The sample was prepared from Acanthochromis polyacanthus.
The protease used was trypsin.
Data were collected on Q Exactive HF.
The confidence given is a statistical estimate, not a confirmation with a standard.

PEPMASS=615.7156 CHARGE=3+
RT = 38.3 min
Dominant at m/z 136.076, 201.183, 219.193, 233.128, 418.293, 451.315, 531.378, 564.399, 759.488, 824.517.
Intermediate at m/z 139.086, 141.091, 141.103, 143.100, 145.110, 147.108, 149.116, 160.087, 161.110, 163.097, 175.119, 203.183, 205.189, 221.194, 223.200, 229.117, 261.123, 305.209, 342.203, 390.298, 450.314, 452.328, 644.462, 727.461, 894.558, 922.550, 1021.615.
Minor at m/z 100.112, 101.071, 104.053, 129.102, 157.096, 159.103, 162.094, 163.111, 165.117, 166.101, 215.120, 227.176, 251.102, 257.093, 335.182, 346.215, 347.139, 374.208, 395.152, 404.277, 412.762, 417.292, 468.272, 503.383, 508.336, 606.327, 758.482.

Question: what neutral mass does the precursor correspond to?
The value is 1844.125 Da, the product of (m/z − 1.00728) and 3.

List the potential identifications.
(itraq8)-LILDYVPYIK(itraq8)
Confidence: firm

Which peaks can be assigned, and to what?
immonium Y 136.076
IL internal 227.176
LD internal 229.117
PY-CO internal 233.128
PY internal 261.123
intact tag 305.209
ILD internal 342.203
PYI internal 374.208
a1 390.298
y4++ 412.762
b1 418.293
y1 451.315
a2 503.383
b2 531.378
y2 564.399
b3 644.462
y3 727.461
b4 759.488
y4 824.517
a5 894.558
b5 922.550
b6 1021.615

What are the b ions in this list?
b1, b2, b3, b4, b5 and b6.

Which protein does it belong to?
Cytochrome b-c1 complex subunit 10-like (A0A3Q1EJZ3), residues 44 to 53.

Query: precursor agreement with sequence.
With a calculated m/z of 615.7164, the error comes to -1.3 ppm.